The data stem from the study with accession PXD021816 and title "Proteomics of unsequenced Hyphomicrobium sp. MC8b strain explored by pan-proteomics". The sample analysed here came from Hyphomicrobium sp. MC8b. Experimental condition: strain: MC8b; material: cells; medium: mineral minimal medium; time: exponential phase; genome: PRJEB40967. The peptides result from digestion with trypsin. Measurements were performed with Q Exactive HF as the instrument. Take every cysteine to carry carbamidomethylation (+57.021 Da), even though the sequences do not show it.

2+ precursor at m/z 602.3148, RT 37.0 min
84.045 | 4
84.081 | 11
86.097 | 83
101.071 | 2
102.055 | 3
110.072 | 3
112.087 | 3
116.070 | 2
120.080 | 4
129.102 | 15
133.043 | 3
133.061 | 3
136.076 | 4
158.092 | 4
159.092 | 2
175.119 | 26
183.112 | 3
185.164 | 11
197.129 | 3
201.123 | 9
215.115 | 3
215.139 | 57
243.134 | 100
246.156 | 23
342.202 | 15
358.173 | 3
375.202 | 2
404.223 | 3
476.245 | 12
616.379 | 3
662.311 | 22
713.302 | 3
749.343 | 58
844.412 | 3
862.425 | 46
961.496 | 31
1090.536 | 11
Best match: no peptide assigned
Precursor neutral mass: 1202.615 Da